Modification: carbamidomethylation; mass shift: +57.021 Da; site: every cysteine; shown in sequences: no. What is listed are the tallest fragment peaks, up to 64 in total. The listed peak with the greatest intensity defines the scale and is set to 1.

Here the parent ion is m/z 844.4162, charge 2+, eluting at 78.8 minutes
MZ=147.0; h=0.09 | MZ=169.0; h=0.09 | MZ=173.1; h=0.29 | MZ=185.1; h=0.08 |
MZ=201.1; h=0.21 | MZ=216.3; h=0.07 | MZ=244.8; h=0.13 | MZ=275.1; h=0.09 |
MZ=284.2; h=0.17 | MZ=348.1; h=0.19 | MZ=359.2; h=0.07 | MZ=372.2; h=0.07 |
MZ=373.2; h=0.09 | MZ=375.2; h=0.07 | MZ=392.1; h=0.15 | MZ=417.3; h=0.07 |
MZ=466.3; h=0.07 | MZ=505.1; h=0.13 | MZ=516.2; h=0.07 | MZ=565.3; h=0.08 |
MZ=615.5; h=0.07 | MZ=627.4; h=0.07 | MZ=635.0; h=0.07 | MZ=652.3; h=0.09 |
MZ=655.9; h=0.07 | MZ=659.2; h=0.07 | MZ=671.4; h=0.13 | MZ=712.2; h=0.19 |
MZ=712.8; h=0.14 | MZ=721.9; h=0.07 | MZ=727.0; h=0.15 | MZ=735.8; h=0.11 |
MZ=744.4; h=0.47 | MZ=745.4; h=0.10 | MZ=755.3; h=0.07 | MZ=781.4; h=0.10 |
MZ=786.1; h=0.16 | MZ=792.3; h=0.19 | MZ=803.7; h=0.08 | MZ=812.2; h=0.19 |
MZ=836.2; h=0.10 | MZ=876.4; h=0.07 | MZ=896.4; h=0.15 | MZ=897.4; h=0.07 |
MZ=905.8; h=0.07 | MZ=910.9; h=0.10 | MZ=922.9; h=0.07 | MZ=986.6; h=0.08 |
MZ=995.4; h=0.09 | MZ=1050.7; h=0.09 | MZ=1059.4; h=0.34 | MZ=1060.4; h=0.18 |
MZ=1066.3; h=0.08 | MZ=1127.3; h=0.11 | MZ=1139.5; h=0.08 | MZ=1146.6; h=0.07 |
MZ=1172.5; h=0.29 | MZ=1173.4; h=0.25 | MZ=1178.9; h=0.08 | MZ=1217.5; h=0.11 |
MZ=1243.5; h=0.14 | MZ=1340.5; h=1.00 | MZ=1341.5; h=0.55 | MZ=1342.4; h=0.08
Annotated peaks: {"y1": 147.0, "y4": 392.1, "y5": 505.1, "y6": 652.3, "y7": 781.4, "y8": 896.4, "y9": 1059.4, "y10": 1172.5, "y11": 1243.5, "y12": 1340.5, "y13 2+": 744.4, "b2": 201.1, "b3": 348.1, "b5": 516.2, "b7": 792.3, "y4-NH3": 375.2, "a2": 173.1, "a4": 417.3, "y8 isotope": 897.4, "y9 isotope": 1060.4, "y10 isotope": 1173.4, "y12 isotope": 1341.5}
Best candidate: TVM[+15.9949]PAIYDEFISSAK (0.99)
Calculated mass: 1686.8175 Da
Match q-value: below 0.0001
Neutral mass: 1686.818 Da
Residues whose order the peaks leave open: T1-V2, S12-A14

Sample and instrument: The specimen is from Filifactor alocis. Conditions of this sample: material: cells; medium: fastidious anaerobe agar; time: 3 days; extract: tryptic digest (PreOmics iST). Proteins were subjected to digestion with trypsin. For these measurements the instrument was Orbitrap Fusion and fragmentation was done by HCD. Expect fragment mass errors of up to 0.5 m/z.